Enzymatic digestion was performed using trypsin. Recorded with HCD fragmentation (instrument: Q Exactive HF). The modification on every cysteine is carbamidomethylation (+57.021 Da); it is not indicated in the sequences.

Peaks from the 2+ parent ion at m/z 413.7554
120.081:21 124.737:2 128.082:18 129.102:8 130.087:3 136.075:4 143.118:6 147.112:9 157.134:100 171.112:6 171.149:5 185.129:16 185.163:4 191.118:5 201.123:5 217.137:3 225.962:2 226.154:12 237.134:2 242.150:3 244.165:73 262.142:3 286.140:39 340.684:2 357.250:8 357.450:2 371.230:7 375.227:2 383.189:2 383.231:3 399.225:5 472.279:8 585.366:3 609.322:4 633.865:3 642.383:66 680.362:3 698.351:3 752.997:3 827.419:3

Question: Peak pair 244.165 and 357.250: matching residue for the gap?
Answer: Between the peaks lies a gap of 113.085, matching leucine or isoleucine (L/I), for which the residue mass is 113.084.

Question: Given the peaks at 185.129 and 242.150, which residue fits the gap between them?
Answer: They sit 57.021 apart, and that matches glycine (G) (residue mass 57.021).

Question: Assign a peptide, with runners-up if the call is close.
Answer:
- AIGIDLPK, 99%

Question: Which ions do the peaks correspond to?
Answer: y1-H2O+ 129.102, y1-NH3+ 130.087, IG-CO internal 143.118, y1+ 147.112, a2+ 157.134, IG internal 171.112, b2+ 185.129, y2-H2O+ 226.154, b3+ 242.150, y2+ 244.165, GID internal 286.140, y3+ 357.250, IGID internal 399.225, y4+ 472.279, y5+ 585.366, y6+ 642.383

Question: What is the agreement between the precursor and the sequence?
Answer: Error +0.3 ppm vs. calculated m/z 413.7553.

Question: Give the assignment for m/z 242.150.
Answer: That's b3+ at m/z 242.150, in other words the first 3 residues (AIG), charge 1+.